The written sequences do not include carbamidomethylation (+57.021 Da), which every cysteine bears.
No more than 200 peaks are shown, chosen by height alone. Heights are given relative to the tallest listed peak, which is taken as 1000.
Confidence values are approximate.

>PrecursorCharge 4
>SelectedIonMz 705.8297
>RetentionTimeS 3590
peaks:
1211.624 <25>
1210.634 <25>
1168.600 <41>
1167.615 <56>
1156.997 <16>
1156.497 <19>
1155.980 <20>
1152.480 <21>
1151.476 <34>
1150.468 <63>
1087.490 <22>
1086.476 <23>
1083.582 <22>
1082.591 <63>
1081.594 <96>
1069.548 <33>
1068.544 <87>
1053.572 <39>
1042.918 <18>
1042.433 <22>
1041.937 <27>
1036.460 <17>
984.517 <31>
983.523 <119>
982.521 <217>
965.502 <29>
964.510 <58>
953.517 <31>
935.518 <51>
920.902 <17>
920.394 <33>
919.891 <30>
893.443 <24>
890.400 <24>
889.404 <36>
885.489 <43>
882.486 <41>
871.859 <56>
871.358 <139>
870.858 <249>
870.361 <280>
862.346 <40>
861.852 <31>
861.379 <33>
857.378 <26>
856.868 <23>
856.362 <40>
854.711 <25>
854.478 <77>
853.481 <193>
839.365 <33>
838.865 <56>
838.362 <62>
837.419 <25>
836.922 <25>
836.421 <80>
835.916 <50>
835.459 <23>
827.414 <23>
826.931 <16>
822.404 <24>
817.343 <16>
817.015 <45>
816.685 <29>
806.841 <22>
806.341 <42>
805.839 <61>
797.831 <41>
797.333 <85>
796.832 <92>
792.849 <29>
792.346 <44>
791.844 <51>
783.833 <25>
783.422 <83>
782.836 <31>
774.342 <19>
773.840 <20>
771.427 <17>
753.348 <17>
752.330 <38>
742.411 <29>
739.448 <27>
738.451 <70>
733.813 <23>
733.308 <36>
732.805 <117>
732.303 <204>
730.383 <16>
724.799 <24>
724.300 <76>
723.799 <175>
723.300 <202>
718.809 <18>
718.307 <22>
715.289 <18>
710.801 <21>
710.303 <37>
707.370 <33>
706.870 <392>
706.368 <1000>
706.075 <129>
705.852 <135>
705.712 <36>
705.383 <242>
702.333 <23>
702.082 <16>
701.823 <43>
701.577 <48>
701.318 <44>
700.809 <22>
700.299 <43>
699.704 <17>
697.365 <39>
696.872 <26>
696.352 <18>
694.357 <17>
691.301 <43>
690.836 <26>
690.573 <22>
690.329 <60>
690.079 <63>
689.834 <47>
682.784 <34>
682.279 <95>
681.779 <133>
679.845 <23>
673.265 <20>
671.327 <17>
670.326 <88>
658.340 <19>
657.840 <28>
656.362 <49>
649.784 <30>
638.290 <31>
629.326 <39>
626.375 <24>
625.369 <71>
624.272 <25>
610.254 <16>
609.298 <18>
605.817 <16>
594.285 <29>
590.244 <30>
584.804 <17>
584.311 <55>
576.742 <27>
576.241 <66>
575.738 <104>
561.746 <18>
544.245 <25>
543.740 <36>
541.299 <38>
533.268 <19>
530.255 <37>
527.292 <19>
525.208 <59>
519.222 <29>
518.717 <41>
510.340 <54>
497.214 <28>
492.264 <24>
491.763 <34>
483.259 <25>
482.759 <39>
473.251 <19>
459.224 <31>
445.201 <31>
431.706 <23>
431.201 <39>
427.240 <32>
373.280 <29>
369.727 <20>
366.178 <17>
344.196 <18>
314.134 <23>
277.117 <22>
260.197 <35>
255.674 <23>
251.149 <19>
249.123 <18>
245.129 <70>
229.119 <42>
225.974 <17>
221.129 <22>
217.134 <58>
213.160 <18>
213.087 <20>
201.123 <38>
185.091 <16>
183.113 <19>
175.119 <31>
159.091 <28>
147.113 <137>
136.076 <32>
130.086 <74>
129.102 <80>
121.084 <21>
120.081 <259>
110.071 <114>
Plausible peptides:
1. [-17.0265]-QFEHLNHM[+15.9949]NPDTFEVEDLDHLIK (0.99)
Mods: cyclisation to pyroglutamate on the N-terminus and oxidation on M8 | Precursor error: +1.3 ppm | Matched intensity: 56% | Cleavages seen: 19 of 22 | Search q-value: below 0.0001 | Precursor neutral mass: 2819.290 Da
Peak assignments: y1 at 147.113 | y2 at 260.197 | y3 at 373.280 | y4 at 510.340 | y4++ at 255.674 | y5 at 625.369 | y6 at 738.451 | y6++ at 369.727 | y7 at 853.481 | y7++ at 427.240 | y8 at 982.521 | y8++ at 491.763 | y9 at 1081.594 | y9++ at 541.299 | y10 at 1210.634 | y10++ at 605.817 | y14++ at 835.916 | y17+++ at 690.329 | b4 at 525.208 | b5 at 638.290 | b6 at 752.330 | b7 at 889.404 | b7++ at 445.201 | b8++ at 518.717 | b9 at 1150.468 | b9++ at 575.738 | b10++ at 624.272 | b11++ at 681.779 | b12++ at 732.303 | b13++ at 805.839 | b14++ at 870.361 | b15++ at 919.891 | b17++ at 1041.937 | b19++ at 1155.980 | b20+++ at 816.685 | y1-H2O at 129.102 | y1-NH3 at 130.086 | y7-H2O at 835.459 | y8-H2O at 964.510 | y8-H2O++ at 482.759 | y14-NH3++ at 827.414 | b9-CH4SO at 1086.476 | b11-NH3++ at 673.265 | b12-H2O++ at 723.300 | b13-H2O++ at 796.832 | b14-NH3++ at 861.852 | a4 at 497.214 | precursor-CH4SO++++ at 689.834 | precursor-H2O++++ at 701.318 | precursor-NH3++++ at 701.577 | int. PD-CO at 185.091 | int. EV-CO at 201.123 | int. PD at 213.087 | int. TF-CO at 221.129 | int. EV at 229.119 | int. TF at 249.123 | int. HL at 251.149 | int. FE at 277.117 | int. PDT at 314.134 | int. LDH at 366.178 | int. PDTFE at 590.244 | imm. H at 110.071 | imm. F at 120.081 | imm. F isotope at 121.084 | y8-H2O++ isotope at 483.259 | y8++ isotope at 492.264 | b8++ isotope at 519.222 | b9++ isotope at 576.241 | b9++ 2nd isotope at 576.742 | y5 isotope at 626.375 | b11++ isotope at 682.279 | b11++ 2nd isotope at 682.784 | precursor-CH4SO++++ isotope at 690.079 | precursor-NH3++++ isotope at 701.823 | b12-H2O++ isotope at 723.799 | b12-H2O++ 2nd isotope at 724.300 | b12-H2O++ 3rd isotope at 724.799 | b12++ isotope at 732.805 | b12++ 2nd isotope at 733.308 | b12++ 3rd isotope at 733.813 | b13-H2O++ isotope at 797.333 | b13-H2O++ 2nd isotope at 797.831 | b13++ isotope at 806.341 | b13++ 2nd isotope at 806.841 | b20+++ isotope at 817.015 | b20+++ 2nd isotope at 817.343 | y14++ isotope at 836.421 | y14++ 2nd isotope at 836.922 | y14++ 3rd isotope at 837.419 | y7 isotope at 854.478 | b14-NH3++ isotope at 862.346 | b14++ isotope at 870.858 | b14++ 2nd isotope at 871.358 | b14++ 3rd isotope at 871.859 | b7 isotope at 890.400 | b15++ isotope at 920.394 | b15++ 2nd isotope at 920.902 | y8 isotope at 983.523 | b17++ isotope at 1042.433 | y9 isotope at 1082.591 | b9 isotope at 1151.476 | b9 2nd isotope at 1152.480

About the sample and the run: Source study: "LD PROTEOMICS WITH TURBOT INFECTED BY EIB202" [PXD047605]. The sample was obtained from Scophthalmus maximus. The sample: material: liver lipid droplets; time: 48 hours post-injection; treatment: PBS injection (control). The protease used was trypsin. MS2 spectra: HCD, acquired on Q Exactive HF.